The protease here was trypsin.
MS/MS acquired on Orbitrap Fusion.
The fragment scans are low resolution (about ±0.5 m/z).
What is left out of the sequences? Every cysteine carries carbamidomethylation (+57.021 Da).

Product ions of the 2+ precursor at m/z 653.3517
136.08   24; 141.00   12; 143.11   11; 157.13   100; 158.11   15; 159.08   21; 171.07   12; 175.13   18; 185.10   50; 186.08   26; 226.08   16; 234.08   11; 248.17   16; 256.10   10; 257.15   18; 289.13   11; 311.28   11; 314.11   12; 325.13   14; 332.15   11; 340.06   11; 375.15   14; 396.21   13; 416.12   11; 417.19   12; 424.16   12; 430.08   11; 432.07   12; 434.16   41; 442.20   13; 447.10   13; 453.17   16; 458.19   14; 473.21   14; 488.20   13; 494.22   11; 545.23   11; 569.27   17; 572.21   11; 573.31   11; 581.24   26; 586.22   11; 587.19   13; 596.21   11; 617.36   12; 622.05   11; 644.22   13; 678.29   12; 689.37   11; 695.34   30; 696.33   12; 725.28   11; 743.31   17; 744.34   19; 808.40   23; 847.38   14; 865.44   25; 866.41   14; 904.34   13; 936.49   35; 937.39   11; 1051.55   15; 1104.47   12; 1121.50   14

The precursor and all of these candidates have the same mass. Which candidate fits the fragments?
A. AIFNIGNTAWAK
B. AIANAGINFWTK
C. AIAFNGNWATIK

Answer: B
Tally of matched b and y ions: 5 for A, 12 for B and 5 for C.

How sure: secure
Peak identities: 248.17 (y2), 434.16 (y3), 581.24 (y4), 695.34 (y5), 808.40 (y6), 865.44 (y7), 936.49 (y8), 1121.50 (y10), 185.10 (b2), 256.10 (b3), 725.28 (b8), 417.19 (y3-17), 678.29 (y5-17), 847.38 (y7-18), 424.16 (b5-17), 157.13 (a2), 644.22 (precursor-18^2+), 159.08 (imm. W), 696.33 (y5 M+1), 866.41 (y7 M+1), 937.39 (y8 M+1)